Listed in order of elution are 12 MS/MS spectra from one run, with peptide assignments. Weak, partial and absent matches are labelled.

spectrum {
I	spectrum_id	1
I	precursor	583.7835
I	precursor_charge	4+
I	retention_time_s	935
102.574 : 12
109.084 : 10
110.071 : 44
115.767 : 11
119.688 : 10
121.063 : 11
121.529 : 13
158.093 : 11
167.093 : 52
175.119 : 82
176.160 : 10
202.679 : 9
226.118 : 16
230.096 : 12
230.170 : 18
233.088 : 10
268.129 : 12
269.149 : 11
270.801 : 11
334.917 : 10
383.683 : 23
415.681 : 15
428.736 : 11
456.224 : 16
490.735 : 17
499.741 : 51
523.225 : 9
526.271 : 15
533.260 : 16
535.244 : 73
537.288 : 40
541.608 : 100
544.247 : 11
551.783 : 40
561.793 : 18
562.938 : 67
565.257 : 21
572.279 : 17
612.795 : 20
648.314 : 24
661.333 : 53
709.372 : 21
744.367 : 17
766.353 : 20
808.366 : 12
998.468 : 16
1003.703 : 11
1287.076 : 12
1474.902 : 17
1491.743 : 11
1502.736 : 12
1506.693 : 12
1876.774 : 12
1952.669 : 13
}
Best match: (+229.16)-AETHQDSPQAAPC(+57.02)TAPAGHR via the M+1 peak - leaning
Assigned peaks: 175.119 [y1]; 537.288 [y5]; 269.149 [y5(2+)]; 709.372 [y7]; 456.224 [b6(2+)]; 998.468 [b7]; 499.741 [b7(2+)]; 158.093 [y1-NH3]; 490.735 [b7-H2O(2+)]; 226.118 [int PAG]; 110.071 [Imm-H]; 230.170 [intact tag]

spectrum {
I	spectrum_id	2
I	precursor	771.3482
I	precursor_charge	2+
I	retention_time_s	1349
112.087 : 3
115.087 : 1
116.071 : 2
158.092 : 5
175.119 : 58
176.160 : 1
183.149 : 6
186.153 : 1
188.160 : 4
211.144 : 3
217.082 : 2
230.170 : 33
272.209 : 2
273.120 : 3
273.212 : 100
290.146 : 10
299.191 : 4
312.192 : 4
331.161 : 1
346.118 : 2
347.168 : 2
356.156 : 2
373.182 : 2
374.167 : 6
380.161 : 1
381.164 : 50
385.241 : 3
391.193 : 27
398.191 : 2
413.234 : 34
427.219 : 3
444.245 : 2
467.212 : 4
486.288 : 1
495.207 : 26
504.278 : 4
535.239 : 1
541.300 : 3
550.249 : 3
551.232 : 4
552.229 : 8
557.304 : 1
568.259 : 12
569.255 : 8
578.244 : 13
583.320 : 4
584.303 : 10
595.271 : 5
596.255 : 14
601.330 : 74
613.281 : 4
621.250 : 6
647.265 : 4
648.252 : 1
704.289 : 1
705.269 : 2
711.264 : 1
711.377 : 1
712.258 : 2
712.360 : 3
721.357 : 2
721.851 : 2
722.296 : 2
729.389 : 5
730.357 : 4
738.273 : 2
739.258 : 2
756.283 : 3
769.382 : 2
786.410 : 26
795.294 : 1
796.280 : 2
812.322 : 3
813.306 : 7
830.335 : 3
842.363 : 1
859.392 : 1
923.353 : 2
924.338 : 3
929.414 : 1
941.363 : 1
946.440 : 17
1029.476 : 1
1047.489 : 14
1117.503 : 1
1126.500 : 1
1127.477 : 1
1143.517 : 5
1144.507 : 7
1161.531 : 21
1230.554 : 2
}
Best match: (+229.16)-C(+47.98)NTC(+57.02)GQPITDR - fairly confident
Molecular formula: C56[13C]4H101N18[15N]O24S2; Bond coverage: 10 of 10; Order not fixed by the main ion series: none
Assigned peaks: 175.119 [y1]; 290.146 [y2]; 391.193 [y3]; 504.278 [y4]; 601.330 [y5]; 729.389 [y6]; 786.410 [y7]; 946.440 [y8]; 1047.489 [y9]; 1161.531 [y10]; 381.164 [b1]; 495.207 [b2]; 596.255 [b3]; 756.283 [b4]; 813.306 [b5]; 941.363 [b6]; 158.092 [y1-NH3]; 273.120 [y2-NH3]; 373.182 [y3-H2O]; 374.167 [y3-NH3]; 583.320 [y5-H2O]; 584.303 [y5-NH3]; 711.377 [y6-H2O]; 712.360 [y6-NH3]; 769.382 [y7-NH3]; 929.414 [y8-NH3]; 1029.476 [y9-H2O]; 1143.517 [y10-H2O]; 1144.507 [y10-NH3]; 578.244 [b3-H2O]; 738.273 [b4-H2O]; 739.258 [b4-NH3]; 795.294 [b5-H2O]; 796.280 [b5-NH3]; 923.353 [b6-H2O]; 924.338 [b6-NH3]; 467.212 [a2]; 568.259 [a3]; 183.149 [int PI-CO]; 211.144 [int PI]; 217.082 [int TD]; 312.192 [int PIT]; 346.118 [int C(+57.02)GQ]; 427.219 [int PITD]; 112.087 [Imm-R-NH3]; 230.170 [intact tag]

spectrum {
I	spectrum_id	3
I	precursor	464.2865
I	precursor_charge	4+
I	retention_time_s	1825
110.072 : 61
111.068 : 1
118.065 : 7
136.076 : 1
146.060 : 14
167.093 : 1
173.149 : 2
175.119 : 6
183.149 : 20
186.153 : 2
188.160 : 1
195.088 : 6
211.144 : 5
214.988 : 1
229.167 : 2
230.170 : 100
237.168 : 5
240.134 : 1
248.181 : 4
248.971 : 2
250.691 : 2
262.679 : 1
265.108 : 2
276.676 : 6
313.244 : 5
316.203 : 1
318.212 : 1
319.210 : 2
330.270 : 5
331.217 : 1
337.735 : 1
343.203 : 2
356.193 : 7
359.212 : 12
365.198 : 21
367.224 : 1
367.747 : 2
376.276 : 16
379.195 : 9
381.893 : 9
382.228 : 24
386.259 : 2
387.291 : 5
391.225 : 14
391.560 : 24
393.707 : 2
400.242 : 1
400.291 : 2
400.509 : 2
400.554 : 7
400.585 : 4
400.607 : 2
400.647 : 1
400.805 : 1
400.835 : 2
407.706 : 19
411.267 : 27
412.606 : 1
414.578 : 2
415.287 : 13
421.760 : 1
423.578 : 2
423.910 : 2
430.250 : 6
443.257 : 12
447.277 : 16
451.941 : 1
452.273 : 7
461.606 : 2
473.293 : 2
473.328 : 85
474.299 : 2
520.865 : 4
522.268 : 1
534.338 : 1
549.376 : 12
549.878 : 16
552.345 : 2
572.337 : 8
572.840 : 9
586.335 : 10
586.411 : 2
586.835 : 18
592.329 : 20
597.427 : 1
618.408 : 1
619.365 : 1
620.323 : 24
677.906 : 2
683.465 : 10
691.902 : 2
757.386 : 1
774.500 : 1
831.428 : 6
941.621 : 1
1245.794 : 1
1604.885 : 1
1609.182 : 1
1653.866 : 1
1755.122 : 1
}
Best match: (+229.16)-EAW(+3.99)HGK(+229.16)PLPK(+229.16) - fairly confident
Molecular formula: C78[13C]12H143N18[15N]3O20; Bond coverage: 9 of 9; Order not fixed by the main ion series: none
Assigned peaks: 376.276 [y1]; 473.328 [y2]; 237.168 [y2(2+)]; 586.411 [y3]; 683.465 [y4]; 520.865 [y5(2+)]; 549.376 [y6(2+)]; 359.212 [b1]; 430.250 [b2]; 620.323 [b3]; 757.386 [b4]; 379.195 [b4(2+)]; 407.706 [b5(2+)]; 586.335 [b6(2+)]; 391.225 [b6(3+)]; 423.578 [b7(3+)]; 331.217 [a1]; 592.329 [a3]; 552.345 [int HGK(+229.16)]; 110.072 [Imm-H]; 230.170 [intact tag]; 423.910 [b7(3+) isotope]; 549.878 [y6(2+) isotope]

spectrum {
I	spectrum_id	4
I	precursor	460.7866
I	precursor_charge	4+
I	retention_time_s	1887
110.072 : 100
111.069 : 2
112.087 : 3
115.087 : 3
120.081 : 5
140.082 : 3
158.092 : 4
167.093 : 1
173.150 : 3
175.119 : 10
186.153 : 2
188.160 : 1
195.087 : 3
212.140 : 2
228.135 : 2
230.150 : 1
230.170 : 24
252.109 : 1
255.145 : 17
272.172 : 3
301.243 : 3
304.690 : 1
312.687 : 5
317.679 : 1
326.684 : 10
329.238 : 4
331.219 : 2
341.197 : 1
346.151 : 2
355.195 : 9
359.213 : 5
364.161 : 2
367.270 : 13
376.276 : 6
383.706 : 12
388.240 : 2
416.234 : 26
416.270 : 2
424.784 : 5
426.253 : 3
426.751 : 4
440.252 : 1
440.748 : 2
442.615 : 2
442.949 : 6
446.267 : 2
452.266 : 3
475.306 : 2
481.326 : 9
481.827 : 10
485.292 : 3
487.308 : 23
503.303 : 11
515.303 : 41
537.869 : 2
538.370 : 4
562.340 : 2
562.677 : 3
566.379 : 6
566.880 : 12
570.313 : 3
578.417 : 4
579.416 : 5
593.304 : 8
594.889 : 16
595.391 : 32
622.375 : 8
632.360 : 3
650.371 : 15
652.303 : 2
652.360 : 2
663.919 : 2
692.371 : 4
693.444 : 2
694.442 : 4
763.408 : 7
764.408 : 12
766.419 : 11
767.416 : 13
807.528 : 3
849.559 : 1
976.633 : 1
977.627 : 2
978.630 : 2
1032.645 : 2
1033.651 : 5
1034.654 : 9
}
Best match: (+229.16)-EGVHGGLIN(+0.98)K(+229.16)K(+229.16) - confident
Molecular formula: C74[13C]12H145N18[15N]3O22; Bond coverage: 10 of 10; Order not fixed by the main ion series: none
Assigned peaks: 376.276 [y1]; 367.270 [y2(2+)]; 424.784 [y3(2+)]; 481.326 [y4(2+)]; 537.869 [y5(2+)]; 566.379 [y6(2+)]; 594.889 [y7(2+)]; 442.615 [y8(3+)]; 359.213 [b1]; 416.234 [b2]; 515.303 [b3]; 652.360 [b4]; 326.684 [b4(2+)]; 355.195 [b5(2+)]; 383.706 [b6(2+)]; 440.252 [b7(2+)]; 416.270 [y3-NH3(2+)]; 317.679 [b4-H2O(2+)]; 331.219 [a1]; 388.240 [a2]; 487.308 [a3]; 167.093 [int HG-CO]; 195.087 [int HG]; 228.135 [int GGL]; 252.109 [int HGG]; 110.072 [Imm-H]; 230.170 [intact tag]; 481.827 [y4(2+) isotope]

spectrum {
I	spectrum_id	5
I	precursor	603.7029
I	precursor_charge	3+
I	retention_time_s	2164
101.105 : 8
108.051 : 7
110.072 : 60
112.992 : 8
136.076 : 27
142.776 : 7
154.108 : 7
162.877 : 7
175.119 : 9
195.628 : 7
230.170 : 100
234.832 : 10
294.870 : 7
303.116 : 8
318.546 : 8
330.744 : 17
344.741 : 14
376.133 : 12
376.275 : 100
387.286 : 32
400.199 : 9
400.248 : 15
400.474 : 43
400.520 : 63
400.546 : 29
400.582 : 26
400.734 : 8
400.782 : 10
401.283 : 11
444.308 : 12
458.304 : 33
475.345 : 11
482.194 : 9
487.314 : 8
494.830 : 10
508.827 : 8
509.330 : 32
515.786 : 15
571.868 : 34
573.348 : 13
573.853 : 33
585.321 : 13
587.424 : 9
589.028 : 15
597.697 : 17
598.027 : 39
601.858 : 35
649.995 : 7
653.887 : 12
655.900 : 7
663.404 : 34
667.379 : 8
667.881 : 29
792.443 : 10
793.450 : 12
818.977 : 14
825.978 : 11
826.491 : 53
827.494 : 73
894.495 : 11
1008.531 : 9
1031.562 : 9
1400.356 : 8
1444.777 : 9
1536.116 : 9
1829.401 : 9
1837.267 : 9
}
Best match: (+229.16)-K(+229.16)TLNTEGMVK(+229.16) via the M+1 peak - confident
Molecular formula: C71[13C]12H145N16[15N]3O22S; Bond coverage: 9 of 9; Order not fixed by the main ion series: none
Assigned peaks: 376.275 [y1]; 475.345 [y2]; 663.404 [y4]; 792.443 [y5]; 587.424 [b1]; 344.741 [b2(2+)]; 401.283 [b3(2+)]; 458.304 [b4(2+)]; 508.827 [b5(2+)]; 573.348 [b6(2+)]; 601.858 [b7(2+)]; 667.379 [b8(2+)]; 597.697 [precursor-NH3(3+)]; 230.170 [intact tag]; 509.330 [b5(2+) isotope]; 573.853 [b6(2+) isotope]; 598.027 [precursor-NH3(3+) isotope]; 667.881 [b8(2+) isotope]; 793.450 [y5 isotope]

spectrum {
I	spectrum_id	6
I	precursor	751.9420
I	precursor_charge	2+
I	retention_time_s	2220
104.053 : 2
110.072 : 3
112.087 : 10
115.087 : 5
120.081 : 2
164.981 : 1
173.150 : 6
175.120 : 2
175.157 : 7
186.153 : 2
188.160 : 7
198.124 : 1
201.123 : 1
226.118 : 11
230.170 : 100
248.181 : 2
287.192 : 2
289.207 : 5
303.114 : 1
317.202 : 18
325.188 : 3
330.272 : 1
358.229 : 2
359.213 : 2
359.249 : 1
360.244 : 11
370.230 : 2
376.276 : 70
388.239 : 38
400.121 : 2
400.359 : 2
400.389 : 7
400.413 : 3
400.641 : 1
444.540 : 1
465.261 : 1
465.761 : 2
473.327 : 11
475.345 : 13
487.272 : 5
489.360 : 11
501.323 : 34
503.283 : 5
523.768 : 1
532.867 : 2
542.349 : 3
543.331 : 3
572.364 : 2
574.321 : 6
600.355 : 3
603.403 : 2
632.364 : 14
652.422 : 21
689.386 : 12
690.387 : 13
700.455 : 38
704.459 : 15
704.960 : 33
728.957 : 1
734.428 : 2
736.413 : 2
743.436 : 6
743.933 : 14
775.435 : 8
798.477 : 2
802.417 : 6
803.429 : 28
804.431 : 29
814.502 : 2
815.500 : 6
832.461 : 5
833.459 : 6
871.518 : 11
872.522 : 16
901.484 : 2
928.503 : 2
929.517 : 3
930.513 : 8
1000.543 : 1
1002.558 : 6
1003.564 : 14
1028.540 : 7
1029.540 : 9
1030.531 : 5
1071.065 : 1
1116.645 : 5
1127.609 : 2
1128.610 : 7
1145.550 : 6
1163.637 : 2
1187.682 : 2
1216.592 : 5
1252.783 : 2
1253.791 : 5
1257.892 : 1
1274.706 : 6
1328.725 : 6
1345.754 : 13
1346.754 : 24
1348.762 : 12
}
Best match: (+229.16)-SAIMGNPQVK(+229.16) - confident
Molecular formula: C60[13C]8H117N15[15N]2O18S; Bond coverage: 9 of 9; Order not fixed by the main ion series: none
Assigned peaks: 376.276 [y1]; 475.345 [y2]; 603.403 [y3]; 700.455 [y4]; 814.502 [y5]; 871.518 [y6]; 1002.558 [y7]; 317.202 [b1]; 388.239 [b2]; 501.323 [b3]; 632.364 [b4]; 689.386 [b5]; 803.429 [b6]; 1028.540 [b8]; 1127.609 [b9]; 359.249 [y1-NH3]; 370.230 [b2-H2O]; 289.207 [a1]; 360.244 [a2]; 473.327 [a3]; 775.435 [a6]; 1000.543 [a8]; 743.436 [precursor-NH3(2+)]; 303.114 [int MGN]; 325.188 [int PQV]; 104.053 [Imm-M]; 230.170 [intact tag]; 804.431 [b6 isotope]

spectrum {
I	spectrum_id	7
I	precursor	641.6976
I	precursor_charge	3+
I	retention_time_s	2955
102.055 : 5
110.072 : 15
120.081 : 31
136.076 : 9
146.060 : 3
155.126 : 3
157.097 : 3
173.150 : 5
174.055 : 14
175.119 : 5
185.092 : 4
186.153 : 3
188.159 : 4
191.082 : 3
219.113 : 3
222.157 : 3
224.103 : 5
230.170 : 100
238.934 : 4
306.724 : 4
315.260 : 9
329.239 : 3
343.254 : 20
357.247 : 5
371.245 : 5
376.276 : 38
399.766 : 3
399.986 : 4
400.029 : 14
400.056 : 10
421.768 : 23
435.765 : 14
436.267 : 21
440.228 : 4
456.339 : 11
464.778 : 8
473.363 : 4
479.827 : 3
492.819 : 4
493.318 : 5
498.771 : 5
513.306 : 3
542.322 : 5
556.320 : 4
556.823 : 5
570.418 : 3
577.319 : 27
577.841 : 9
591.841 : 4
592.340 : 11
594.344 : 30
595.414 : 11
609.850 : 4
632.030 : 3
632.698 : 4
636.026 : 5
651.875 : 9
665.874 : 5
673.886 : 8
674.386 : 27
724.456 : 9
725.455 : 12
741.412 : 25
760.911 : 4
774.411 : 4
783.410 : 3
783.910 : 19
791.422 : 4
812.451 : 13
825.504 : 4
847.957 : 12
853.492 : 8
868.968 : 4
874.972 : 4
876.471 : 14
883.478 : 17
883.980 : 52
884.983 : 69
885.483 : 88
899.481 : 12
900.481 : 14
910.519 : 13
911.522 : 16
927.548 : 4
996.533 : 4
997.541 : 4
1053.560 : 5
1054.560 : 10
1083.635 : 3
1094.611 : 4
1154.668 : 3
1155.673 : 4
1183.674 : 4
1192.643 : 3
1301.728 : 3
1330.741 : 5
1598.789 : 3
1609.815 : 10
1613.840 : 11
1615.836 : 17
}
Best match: (+229.16)-ILREEGPSAFW(+31.99)K(+229.16) - fairly confident
Molecular formula: C83[13C]8H141N19[15N]2O24; Bond coverage: 11 of 11; Order not fixed by the main ion series: none
Assigned peaks: 376.276 [y1]; 594.344 [y2]; 741.412 [y3]; 812.451 [y4]; 899.481 [y5]; 996.533 [y6]; 498.771 [y6(2+)]; 1053.560 [y7]; 343.254 [b1]; 456.339 [b2]; 306.724 [b3(2+)]; 371.245 [b4(2+)]; 435.765 [b5(2+)]; 927.548 [b6]; 556.320 [b8(2+)]; 591.841 [b9(2+)]; 774.411 [b11(2+)]; 577.319 [y2-NH3]; 595.414 [b3-NH3]; 724.456 [b4-NH3]; 853.492 [b5-NH3]; 910.519 [b6-NH3]; 1094.611 [b8-NH3]; 315.260 [a1]; 636.026 [precursor-NH3(3+)]; 102.055 [Imm-E]; 120.081 [Imm-F]; 230.170 [intact tag]; 556.823 [b8(2+) isotope]; 997.541 [y6 isotope]

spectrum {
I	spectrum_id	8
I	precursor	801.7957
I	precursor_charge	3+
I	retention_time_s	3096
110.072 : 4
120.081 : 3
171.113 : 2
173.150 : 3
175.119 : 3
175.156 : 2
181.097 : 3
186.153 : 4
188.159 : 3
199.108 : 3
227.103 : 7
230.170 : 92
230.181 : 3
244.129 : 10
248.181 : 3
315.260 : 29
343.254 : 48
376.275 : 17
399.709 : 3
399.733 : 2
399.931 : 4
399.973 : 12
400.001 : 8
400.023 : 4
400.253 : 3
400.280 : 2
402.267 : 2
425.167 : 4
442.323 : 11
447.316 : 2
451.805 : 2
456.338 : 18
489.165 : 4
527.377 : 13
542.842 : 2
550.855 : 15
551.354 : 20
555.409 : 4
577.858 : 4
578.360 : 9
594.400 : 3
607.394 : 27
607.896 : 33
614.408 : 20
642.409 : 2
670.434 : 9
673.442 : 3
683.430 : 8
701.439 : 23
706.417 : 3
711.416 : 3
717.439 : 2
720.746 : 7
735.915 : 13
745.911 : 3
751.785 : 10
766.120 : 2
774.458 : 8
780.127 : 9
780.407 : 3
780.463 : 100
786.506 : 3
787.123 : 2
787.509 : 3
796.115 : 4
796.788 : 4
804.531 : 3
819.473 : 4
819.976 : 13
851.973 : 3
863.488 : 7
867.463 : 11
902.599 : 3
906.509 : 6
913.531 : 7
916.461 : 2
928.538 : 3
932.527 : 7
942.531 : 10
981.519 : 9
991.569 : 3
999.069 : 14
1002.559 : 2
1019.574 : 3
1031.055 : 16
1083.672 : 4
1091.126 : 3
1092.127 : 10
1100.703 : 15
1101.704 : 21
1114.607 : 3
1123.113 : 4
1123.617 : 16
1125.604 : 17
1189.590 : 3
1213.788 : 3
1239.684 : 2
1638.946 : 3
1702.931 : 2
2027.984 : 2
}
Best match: (+229.16)-IIASSPEM(+15.99)DLPTVSALRK(+229.16) via the M+1 peak - fairly confident; else (+229.16)-IIASSP(+15.99)EMDLPTVSALRK(+229.16) via the M+1 peak - doubtful
Localization is not certain.
Molecular formula: C100[13C]8H186N24[15N]2O32S; Bond coverage: 10 of 17; Order not fixed by the main ion series: P6-D9, P11-T12, S14-R17
Assigned peaks under the best match: 376.275 [y1]; 402.267 [y5(2+)]; 902.599 [y6]; 451.805 [y6(2+)]; 1100.703 [y8]; 550.855 [y8(2+)]; 1213.788 [y9]; 607.394 [y9(2+)]; 343.254 [b1]; 456.338 [b2]; 527.377 [b3]; 614.408 [b4]; 701.439 [b5]; 1189.590 [b9]; 786.506 [y5-NH3]; 1083.672 [y8-NH3]; 683.430 [b5-H2O]; 1125.604 [b9-CH4SO]; 315.260 [a1]; 673.442 [a5]; 780.127 [precursor-CH4SO(3+)]; 489.165 [int PEM(+15.99)D]; 230.170 [intact tag]; 551.354 [y8(2+) isotope]; 607.896 [y9(2+) isotope]; 780.463 [precursor-CH4SO(3+) isotope]; 787.509 [y5-NH3 isotope]; 1101.704 [y8 isotope]

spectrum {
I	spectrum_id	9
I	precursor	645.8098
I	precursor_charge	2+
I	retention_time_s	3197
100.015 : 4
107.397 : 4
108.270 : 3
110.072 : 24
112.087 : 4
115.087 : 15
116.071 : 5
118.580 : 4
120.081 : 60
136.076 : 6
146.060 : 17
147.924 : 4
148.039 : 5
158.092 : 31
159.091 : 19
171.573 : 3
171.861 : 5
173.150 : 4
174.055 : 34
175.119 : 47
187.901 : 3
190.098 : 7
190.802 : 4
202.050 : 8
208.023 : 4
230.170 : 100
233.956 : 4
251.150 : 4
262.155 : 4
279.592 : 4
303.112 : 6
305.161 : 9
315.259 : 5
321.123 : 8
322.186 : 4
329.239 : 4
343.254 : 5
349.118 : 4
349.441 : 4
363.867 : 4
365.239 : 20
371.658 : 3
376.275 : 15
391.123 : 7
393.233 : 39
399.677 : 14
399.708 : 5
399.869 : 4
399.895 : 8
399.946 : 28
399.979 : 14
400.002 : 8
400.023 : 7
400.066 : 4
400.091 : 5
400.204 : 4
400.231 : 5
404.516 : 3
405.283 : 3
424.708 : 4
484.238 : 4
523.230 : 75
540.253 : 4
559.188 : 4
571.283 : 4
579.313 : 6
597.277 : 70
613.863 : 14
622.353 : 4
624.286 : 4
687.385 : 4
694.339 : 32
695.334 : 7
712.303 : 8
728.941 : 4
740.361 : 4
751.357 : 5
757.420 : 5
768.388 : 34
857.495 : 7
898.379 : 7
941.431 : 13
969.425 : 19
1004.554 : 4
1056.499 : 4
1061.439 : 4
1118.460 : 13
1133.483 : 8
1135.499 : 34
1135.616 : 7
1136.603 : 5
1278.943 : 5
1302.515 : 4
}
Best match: (+229.16)-YWDGW(+31.99)FR - fairly confident
Molecular formula: C60[13C]4H80N13[15N]O15; Bond coverage: 6 of 6; Order not fixed by the main ion series: none
Assigned peaks: 175.119 [y1]; 322.186 [y2]; 540.253 [y3]; 597.277 [y4]; 712.303 [y5]; 898.379 [y6]; 393.233 [b1]; 579.313 [b2]; 694.339 [b3]; 751.357 [b4]; 969.425 [b5]; 158.092 [y1-NH3]; 305.161 [y2-NH3]; 523.230 [y3-NH3]; 365.239 [a1]; 941.431 [a5]; 391.123 [int DGW(+31.99)]; 112.087 [Imm-R-NH3]; 120.081 [Imm-F]; 136.076 [Imm-Y]; 159.091 [Imm-W]; 230.170 [intact tag]

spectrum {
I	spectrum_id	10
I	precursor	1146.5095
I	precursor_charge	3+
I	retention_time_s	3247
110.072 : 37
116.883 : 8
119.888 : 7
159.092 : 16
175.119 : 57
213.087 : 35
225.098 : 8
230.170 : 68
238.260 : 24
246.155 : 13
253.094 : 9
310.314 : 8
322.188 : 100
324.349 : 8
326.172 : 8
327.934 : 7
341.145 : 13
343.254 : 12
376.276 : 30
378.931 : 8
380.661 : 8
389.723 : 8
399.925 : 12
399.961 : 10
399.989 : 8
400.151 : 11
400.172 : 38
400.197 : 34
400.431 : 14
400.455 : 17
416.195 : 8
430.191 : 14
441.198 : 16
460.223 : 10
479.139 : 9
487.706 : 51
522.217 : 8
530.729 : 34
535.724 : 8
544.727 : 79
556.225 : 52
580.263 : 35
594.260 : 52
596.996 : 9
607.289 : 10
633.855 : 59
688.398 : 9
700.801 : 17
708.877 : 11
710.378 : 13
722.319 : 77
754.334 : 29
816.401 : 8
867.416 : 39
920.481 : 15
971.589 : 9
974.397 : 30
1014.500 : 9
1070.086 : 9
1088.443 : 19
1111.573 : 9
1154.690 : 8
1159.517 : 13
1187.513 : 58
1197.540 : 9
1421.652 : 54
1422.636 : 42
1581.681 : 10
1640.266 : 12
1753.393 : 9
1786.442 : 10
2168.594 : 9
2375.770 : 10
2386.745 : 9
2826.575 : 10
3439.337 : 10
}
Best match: (+229.16)-DDFDHDNVPDIDDIC(+57.02)PENVDISETDFR via the M+1 peak - confident
Molecular formula: C142[13C]4H215N36[15N]O57S; Bond coverage: 13 of 26; Order not fixed by the main ion series: D1-D2, P9-I14, P16-D20, S22-D25
Assigned peaks: 175.119 [y1]; 322.188 [y2]; 754.334 [y6]; 867.416 [y7]; 1421.652 [y12]; 1581.681 [y13]; 460.223 [b2]; 607.289 [b3]; 722.319 [b4]; 430.191 [b5(2+)]; 974.397 [b6]; 487.706 [b6(2+)]; 1088.443 [b7]; 544.727 [b7(2+)]; 1187.513 [b8]; 594.260 [b8(2+)]; 535.724 [b7-H2O(2+)]; 1159.517 [a8]; 213.087 [int PD]; 225.098 [int DH-CO]; 253.094 [int DH]; 326.172 [int PDI]; 341.145 [int PEN]; 441.198 [int PDID]; 556.225 [int PDIDD]; 110.072 [Imm-H]; 230.170 [intact tag]

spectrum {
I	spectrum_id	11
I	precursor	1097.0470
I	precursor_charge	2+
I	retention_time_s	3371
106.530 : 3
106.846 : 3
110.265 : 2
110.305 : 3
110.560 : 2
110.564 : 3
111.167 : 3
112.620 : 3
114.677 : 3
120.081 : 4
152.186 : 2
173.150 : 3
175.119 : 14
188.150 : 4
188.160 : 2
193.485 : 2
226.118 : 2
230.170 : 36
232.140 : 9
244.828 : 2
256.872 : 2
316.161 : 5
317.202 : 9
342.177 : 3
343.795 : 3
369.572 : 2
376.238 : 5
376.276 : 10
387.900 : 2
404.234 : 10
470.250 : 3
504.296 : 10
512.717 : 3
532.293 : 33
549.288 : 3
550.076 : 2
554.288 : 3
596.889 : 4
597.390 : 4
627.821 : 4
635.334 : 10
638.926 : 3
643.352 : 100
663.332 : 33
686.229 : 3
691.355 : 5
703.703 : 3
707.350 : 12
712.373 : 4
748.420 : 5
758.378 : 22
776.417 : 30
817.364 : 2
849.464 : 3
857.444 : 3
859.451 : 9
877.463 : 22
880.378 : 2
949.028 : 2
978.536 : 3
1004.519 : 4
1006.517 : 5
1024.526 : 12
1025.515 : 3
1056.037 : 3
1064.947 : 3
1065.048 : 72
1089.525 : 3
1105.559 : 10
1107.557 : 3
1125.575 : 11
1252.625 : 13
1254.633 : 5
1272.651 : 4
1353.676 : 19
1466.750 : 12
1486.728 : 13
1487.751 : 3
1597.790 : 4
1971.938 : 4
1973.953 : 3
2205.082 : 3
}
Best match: (+229.16)-SSQMITFTFVN(+0.98)GGVATM(+15.99)R - fairly confident
Molecular formula: C92[13C]4H154N23[15N]O30S2; Bond coverage: 11 of 17; Order not fixed by the main ion series: V10-N11, G12-M17
Assigned peaks: 175.119 [y1]; 707.350 [y7]; 317.202 [b1]; 404.234 [b2]; 532.293 [b3]; 663.332 [b4]; 776.417 [b5]; 877.463 [b6]; 1024.526 [b7]; 1125.575 [b8]; 1272.651 [b9]; 643.352 [y7-CH4SO]; 758.378 [y8-CH4SO]; 857.444 [y9-CH4SO]; 1004.519 [y10-CH4SO]; 1105.559 [y11-CH4SO]; 1252.625 [y12-CH4SO]; 1353.676 [y13-CH4SO]; 859.451 [b6-H2O]; 1006.517 [b7-H2O]; 1254.633 [b9-H2O]; 376.238 [a2]; 504.296 [a3]; 635.334 [a4]; 748.420 [a5]; 849.464 [a6]; 1065.048 [precursor-CH4SO(2+)]; 120.081 [Imm-F]; 230.170 [intact tag]

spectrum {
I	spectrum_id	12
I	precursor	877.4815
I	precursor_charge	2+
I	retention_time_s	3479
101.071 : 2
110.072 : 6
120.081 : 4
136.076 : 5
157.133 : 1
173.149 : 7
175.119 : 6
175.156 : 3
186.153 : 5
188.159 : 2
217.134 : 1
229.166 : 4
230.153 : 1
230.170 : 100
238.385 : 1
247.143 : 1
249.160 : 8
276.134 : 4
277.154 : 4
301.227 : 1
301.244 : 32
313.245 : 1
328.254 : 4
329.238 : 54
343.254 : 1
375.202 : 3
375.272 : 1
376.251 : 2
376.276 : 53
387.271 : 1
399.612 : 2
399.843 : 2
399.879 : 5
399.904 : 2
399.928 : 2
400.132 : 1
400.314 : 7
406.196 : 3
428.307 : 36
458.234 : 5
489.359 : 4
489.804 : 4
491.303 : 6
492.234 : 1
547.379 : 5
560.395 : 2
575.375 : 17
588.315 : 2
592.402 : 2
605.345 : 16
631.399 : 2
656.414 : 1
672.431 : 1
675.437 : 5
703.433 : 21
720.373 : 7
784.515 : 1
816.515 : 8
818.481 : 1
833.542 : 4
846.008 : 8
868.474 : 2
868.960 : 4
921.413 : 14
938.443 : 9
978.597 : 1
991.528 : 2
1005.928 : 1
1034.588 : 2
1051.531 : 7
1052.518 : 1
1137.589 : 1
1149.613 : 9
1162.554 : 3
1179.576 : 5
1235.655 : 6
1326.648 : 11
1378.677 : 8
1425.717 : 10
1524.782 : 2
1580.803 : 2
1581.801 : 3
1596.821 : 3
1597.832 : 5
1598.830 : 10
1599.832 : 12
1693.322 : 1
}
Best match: (+229.16)-VVFQIW(+31.99)DNDK(+229.16) - fairly confident
Molecular formula: C75[13C]8H126N16[15N]2O23; Bond coverage: 9 of 9; Order not fixed by the main ion series: none
Assigned peaks: 376.276 [y1]; 491.303 [y2]; 605.345 [y3]; 720.373 [y4]; 938.443 [y5]; 1051.531 [y6]; 1179.576 [y7]; 1326.648 [y8]; 1425.717 [y9]; 329.238 [b1]; 428.307 [b2]; 575.375 [b3]; 703.433 [b4]; 816.515 [b5]; 1034.588 [b6]; 1149.613 [b7]; 1378.677 [b9]; 588.315 [y3-NH3]; 921.413 [y5-NH3]; 1162.554 [y7-NH3]; 301.244 [a1]; 400.314 [a2]; 547.379 [a3]; 675.437 [a4]; 868.474 [precursor-H2O(2+)]; 868.960 [precursor-NH3(2+)]; 247.143 [int VF]; 276.134 [int FQ]; 375.202 [int VFQ]; 101.071 [Imm-Q]; 120.081 [Imm-F]; 230.170 [intact tag]

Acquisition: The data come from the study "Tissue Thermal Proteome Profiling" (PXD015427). Biological source: Rattus norvegicus. Thermal proteome profiling is applied to tissues from animals dosed with the histone deacetylase inhibitor panobinostat, and to whole blood, to map proteome-wide thermal stability and organ-specific target and off-target engagement. Samples heated across a temperature range are multiplexed with TMT10 labels, so each run holds several temperature points. Heated tissue or blood lysates processed with modified SP3, trypsin digestion, TMT10 labelling; shotgun LC-MS/MS on Q Exactive and Orbitrap Fusion Lumos. Cleavage enzyme: trypsin. The technique used to fragment the peptides was HCD.